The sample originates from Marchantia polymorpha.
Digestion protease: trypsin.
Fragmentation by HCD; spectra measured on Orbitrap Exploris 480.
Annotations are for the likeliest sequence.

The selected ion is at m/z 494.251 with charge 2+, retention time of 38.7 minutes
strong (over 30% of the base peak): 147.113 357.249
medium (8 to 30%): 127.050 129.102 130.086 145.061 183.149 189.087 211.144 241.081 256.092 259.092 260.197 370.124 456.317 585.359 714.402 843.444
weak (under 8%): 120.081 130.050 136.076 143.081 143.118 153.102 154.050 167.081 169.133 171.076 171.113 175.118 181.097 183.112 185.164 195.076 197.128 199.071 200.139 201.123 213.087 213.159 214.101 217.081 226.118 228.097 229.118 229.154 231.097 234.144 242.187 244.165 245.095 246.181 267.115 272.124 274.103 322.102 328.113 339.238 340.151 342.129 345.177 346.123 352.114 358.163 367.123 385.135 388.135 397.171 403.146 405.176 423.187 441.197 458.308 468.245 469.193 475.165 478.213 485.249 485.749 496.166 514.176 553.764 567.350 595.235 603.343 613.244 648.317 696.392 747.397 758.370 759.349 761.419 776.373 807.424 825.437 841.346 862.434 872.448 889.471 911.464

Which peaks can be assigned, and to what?
| m/z | ion |
|---|---|
| 147.113 | y1 |
| 260.197 | y2 |
| 357.249 | y3 |
| 456.317 | y4 |
| 585.359 | y5 |
| 714.402 | y6 |
| 843.444 | y7 |
| 145.061 | b2 |
| 274.103 | b3 |
| 403.146 | b4 |
| 129.102 | y1-H2O |
| 130.086 | y1-NH3 |
| 242.187 | y2-H2O |
| 339.238 | y3-H2O |
| 567.350 | y5-H2O |
| 696.392 | y6-H2O |
| 825.437 | y7-H2O |
| 127.050 | b2-H2O |
| 256.092 | b3-H2O |
| 385.135 | b4-H2O |
| 514.176 | b5-H2O |
| 613.244 | b6-H2O |
| 485.249 | precursor-H2O++ |
| 169.133 | int VP-CO |
| 183.149 | int PL-CO |
| 189.087 | int SE-CO |
| 197.128 | int VP |
| 199.071 | int SE-H2O |
| 201.123 | int EV-CO |
| 211.144 | int PL |
| 217.081 | int SE |
| 229.118 | int EV |
| 231.097 | int EE-CO |
| 241.081 | int EE-H2O |
| 259.092 | int EE |
| 328.113 | int SEE-H2O |
| 340.151 | int EEV-H2O |
| 346.123 | int SEE |
| 358.163 | int EEV |
| 370.124 | int EEE-H2O |
| 388.135 | int EEE |
| 475.165 | int SEEE |
| 485.749 | precursor-H2O++ isotope |

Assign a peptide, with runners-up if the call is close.
* GSEEEVPLK (confidence 0.99)

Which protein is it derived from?
very-long-chain 3-oxoacyl-CoA synthase (AXG93_1040s1390, A0A176VHS7), residues 159 to 167.

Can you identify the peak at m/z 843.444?
That's y7 at m/z 843.444, in other words the last 7 residues (EEEVPLK), charge 1+.

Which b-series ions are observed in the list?
b2, b3 and b4.

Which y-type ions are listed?
y1, y2, y3, y4, y5, y6 and y7.